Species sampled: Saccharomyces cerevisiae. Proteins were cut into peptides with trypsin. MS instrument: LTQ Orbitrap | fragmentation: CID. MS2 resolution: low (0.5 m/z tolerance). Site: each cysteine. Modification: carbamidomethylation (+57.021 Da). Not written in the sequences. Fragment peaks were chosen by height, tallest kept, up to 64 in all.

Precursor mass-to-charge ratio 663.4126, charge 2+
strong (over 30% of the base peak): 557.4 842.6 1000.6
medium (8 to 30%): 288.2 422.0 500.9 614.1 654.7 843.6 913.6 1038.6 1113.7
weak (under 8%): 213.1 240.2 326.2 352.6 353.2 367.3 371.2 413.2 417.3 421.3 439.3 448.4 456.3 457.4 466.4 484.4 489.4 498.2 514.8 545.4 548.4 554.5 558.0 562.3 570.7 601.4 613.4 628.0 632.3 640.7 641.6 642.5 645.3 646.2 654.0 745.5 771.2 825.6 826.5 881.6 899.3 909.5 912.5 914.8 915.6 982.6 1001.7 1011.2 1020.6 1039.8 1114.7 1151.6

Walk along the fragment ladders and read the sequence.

Precursor record: m/z 663.4126 | charge 2+ | neutral mass 1324.811 Da.

y series, C-terminal residue first, counted from water plus a proton (19.018):
y2 288.2: +269.2 = possibly L/I + R (order not shown)
y3 417.3: +129.1 = E
y4 545.4: +128.1 = K/Q
y5 632.3: +86.9 = S
y6 745.5: +113.2 = L/I
y7 842.6: +97.1 = P
y8 913.6: +71.0 = A
y9 1000.6: +87.0 = S
y10 1113.7: +113.1 = L/I
MH+ minus the last y ion: 212.1 = possibly D + P, or L/I + V (order not shown)

Here is the b series, read from the N-terminus and starting from a proton (1.007):
b2 213.1: +212.1 = possibly D + P, or L/I + V (order not shown)
b3 326.2: +113.1 = L/I
b5 484.4: +158.2 = possibly A + S, or G + T (order not shown)
b ion 1038.6: +554.2 = an unresolved gap
b ion 1151.6: +113.0 = L/I
Spacing between the final b ion and MH+ minus water: 156.2 = R

Together the steps give [212.1 Da]LSAPLS(K/Q)ELR, with each open stretch written as its mass. Any L could be I.

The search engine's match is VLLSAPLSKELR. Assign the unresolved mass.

The gap of 212.1 is VL, calculated 212.152.
Whole peptide: calculated 1324.808 Da, measured 1324.811.

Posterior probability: 99%
Peak assignments: b2 213.1 | y2 288.2 | b3 326.2 | y3 417.3 | y7++ 422.0 | a5 456.3 | y8++ 457.4 | b5-H2O 466.4 | b5 484.4 | y9++ 500.9 | y4 545.4 | y10++ 557.4 | y11++ 614.1 | y5 632.3 | prec-H2O++ 654.7 | y6 745.5 | y7 842.6 | y7 13C 843.6 | a9 881.6 | y8 913.6 | y8 13C 914.8 | y9 1000.6 | y9 13C 1001.7 | b10-H2O 1020.6 | b10 1038.6 | b10 13C 1039.8 | y10 1113.7 | y10 13C 1114.7 | b11 1151.6